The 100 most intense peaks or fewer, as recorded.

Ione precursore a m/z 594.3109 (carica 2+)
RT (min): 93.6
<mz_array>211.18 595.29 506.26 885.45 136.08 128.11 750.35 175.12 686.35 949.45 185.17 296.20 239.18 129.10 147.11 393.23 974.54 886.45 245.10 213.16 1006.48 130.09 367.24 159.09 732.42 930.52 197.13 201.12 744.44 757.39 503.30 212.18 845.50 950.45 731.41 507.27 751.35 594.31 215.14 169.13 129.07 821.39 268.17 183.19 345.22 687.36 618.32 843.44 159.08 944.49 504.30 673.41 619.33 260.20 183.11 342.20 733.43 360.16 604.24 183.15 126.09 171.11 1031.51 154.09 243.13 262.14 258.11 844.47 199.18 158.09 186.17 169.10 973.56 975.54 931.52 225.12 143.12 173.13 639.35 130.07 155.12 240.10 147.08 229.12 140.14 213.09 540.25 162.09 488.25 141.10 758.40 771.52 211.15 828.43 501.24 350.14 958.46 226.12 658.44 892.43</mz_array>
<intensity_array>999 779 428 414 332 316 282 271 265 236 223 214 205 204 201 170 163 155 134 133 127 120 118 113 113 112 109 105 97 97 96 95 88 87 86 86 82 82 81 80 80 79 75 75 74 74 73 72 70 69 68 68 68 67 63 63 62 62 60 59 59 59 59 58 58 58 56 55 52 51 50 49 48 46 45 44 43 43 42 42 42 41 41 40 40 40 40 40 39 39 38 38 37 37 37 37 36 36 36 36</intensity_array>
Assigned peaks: 211.18 = a2; 506.26 = y4; 885.45 = y9-CH4SO; 750.35 = y6; 686.35 = y6-CH4SO; 949.45 = y9; 296.20 = b3; 239.18 = b2; 129.10 = y1-H2O; 147.11 = y1; 886.45 = y9-CH4SO M+1; 130.09 = y1-NH3; 367.24 = b4; 757.39 = y7-CH4SO; 212.18 = a2 M+1; 950.45 = y9 M+1; 507.27 = y4 M+1; 751.35 = y6 M+1; 594.31 = precursor²⁺; 821.39 = y7; 687.36 = y6-CH4SO M+1; 360.16 = int. PFD; 126.09 = b1; 262.14 = y2; 488.25 = y4-H2O; 758.40 = y7-CH4SO M+1; 828.43 = y8-CH4SO; 892.43 = y8
Peptide: (+26)-VLGAAPM(ox)PFDK
Certainty: 85%
Alternatives: anything else, 15%
Modified residues: an acetaldehyde adduct on the N-terminus and oxidation on M7
Explained intensity: 43%
Observed mass: 1186.607 Da
Order not shown by the fragments: P6-M7, P8-F9

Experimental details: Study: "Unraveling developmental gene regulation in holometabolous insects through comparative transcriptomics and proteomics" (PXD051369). Material from Bombyx mori was analysed. Experimental condition: material: whole animal; time: pupa, day 3 post-pupation; stage: pupa. Enzyme: trypsin. Fragmentation was carried out by HCD, with Orbitrap Exploris 480 as the instrument.